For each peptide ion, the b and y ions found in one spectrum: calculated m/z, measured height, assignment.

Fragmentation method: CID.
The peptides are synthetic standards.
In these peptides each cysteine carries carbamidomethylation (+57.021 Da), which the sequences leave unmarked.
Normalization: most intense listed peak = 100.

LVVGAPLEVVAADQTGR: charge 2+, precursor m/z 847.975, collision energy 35
312.2282 1 b3
333.1881 2 y3
369.2496 1 b4
440.2867 17 b5
461.2467 5 y4
576.2736 19 y5
628.3357 15 y12++
647.3107 23 y6
650.4236 3 b7
663.8542 4 y13++
692.3650 5 y14++
718.3478 30 y7
741.8992 27 y15++
779.4662 8 b8
791.4334 2 y16++
817.4163 20 y8
878.5346 10 b9
916.4847 13 y9
977.6030 13 b10
1045.5272 8 y10
1048.6401 10 b11
1119.6772 8 b12
1158.6113 2 y11
1234.7042 3 b13
1255.6641 100 y12
1326.7012 4 y13
1362.7627 2 b14
1383.7227 13 y14
1463.8104 2 b15
1482.7911 3 y15

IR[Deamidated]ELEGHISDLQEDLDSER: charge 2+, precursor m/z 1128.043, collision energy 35
391.1936 26 y3
400.2191 2 b3
506.2205 6 y4
619.3046 38 y5
642.3457 2 b5
734.3315 19 y6
778.8630 3 y13++
807.3737 7 y14++
818.8943 15 b14++
836.4261 8 b7
863.3741 16 y7
871.8950 6 y15++
928.4371 22 y16++
932.9498 26 b16++
949.5101 18 b8
976.4658 2 b17++
991.4327 20 y8
992.9584 72 y17++
1036.5422 4 b9
1040.9871 1 b18++
1071.5009 2 y18++
1104.5167 51 y9
1151.5691 10 b10
1219.5437 20 y10
1264.6532 8 b11
1306.5757 100 y11
1392.7118 6 b12
1419.6598 39 y12
1521.7544 5 b13
1556.7188 17 y13
1613.7401 40 y14
1636.7812 11 b14
1742.7827 9 y15
1749.8654 2 b15
1855.8668 6 y16
1864.8923 13 b16
1984.9094 7 y17

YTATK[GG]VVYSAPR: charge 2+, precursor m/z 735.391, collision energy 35
265.1183 3 b2
272.1717 27 y2
336.1554 1 b3
343.2088 23 y3
430.2408 58 y4
437.2031 4 b4
517.2931 8 y8++
564.2902 2 b9++
567.8170 30 y9++
593.3042 100 y5
603.3355 56 y10++
648.3351 1 b11++
653.8593 9 y11++
679.3409 38 b5
692.3726 70 y6
778.4094 27 b6
791.4410 62 y7
877.4778 51 b7
1033.5789 19 y8
1040.5411 42 b8
1127.5731 27 b9
1134.6266 11 y9
1198.6102 31 b10
1205.6637 9 y10
1295.6631 1 b11

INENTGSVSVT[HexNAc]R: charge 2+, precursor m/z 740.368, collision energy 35
228.1343 15 b2
357.1768 6 b3
454.7378 1 y7++
471.2198 25 b4
479.2460 44 y2
562.2831 6 y9++
572.2675 24 b5
578.3144 13 y3
626.8044 5 y10++
665.3464 100 y4
683.8259 17 y11++
716.3210 9 b7
764.4149 24 y5
815.3893 26 b8
851.4469 5 y6
902.4214 11 b9
908.4683 53 y7
1001.4898 18 b10
1009.5161 18 y8
1123.5590 22 y9
1252.6016 20 y10
1305.6168 4 b11

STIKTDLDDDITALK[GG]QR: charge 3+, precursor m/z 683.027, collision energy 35
273.1613 1 y3++
302.1711 2 b3
303.1775 26 y2
323.6740 2 b6++
329.7034 8 y4++
365.2219 5 y5++
380.2160 2 b7++
415.7458 33 y6++
430.2660 13 b4
472.2878 26 y7++
495.2429 5 b9++
531.3137 6 b5
545.3154 71 y3
552.7564 28 b10++
587.3148 7 y9++
609.2985 20 b11++
644.8282 57 y10++
646.3406 24 b6
658.3995 90 y4
659.8223 73 b12++
695.3408 18 b13++
701.3702 10 y11++
729.4366 56 y5
751.8829 22 b14++
758.8837 10 y12++
759.4247 20 b7
809.4076 24 y13++
830.4843 100 y6
872.9518 34 b15++
873.4550 20 y14++
874.4517 19 b8
929.9971 8 y15++
936.9811 17 b16++
943.5684 11 y7
980.5209 7 y16++
989.4786 16 b9
1058.5953 5 y8
1104.5055 44 b10
1217.5896 13 b11
1318.6372 5 b12
1389.6744 6 b13
1502.7584 4 b14

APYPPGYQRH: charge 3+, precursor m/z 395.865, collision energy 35
169.0972 12 b2
332.1605 9 b3
379.1906 30 y6++
427.7170 100 y7++
440.2365 9 y3
509.2487 100 y8++
515.7589 12 b9++
557.7751 24 y9++
583.2875 3 b6
757.3740 9 y6

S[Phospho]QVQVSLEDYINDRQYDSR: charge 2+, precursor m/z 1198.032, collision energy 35
377.1779 3 y3
395.1326 1 b3
523.1912 2 b4
540.2413 4 y4
622.2596 5 b5
665.3127 42 y10++
668.2998 12 y5
722.8262 12 y11++
787.3475 2 y12++
822.3757 2 b7
824.4009 62 y6
843.8895 6 y13++
864.3854 9 b14++
887.4056 28 y14++
928.4147 4 b15++
936.9398 23 y15++
939.4279 5 y7
951.4183 5 b8
1000.9691 15 y16++
1009.9464 4 b16++
1050.5033 48 y17++
1053.4708 5 y8
1066.4452 6 b9
1067.4598 3 b17++
1110.9758 7 b18++
1114.5326 82 y18++
1166.5549 13 y9
1229.5085 1 b10
1329.6182 100 y10
1444.6451 10 y11
1456.6356 4 b12
1571.6625 6 b13
1573.6877 3 y12
1686.7719 2 y13
1727.7637 2 b14
1855.8221 2 b15

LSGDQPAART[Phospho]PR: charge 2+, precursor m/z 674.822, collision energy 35
272.1717 100 y2
373.1718 2 b4
376.1842 2 y6++
424.7105 5 y7++
448.7329 3 b9++
453.1857 2 y3
488.7398 14 y8++
501.2303 7 b5
546.2533 3 y9++
574.7640 5 y10++
598.2831 2 b6
609.2869 8 y4
618.2800 9 y11++
751.3611 2 y6
848.4138 12 y7
896.4584 5 b9
1077.4724 30 b10
1174.5253 2 b11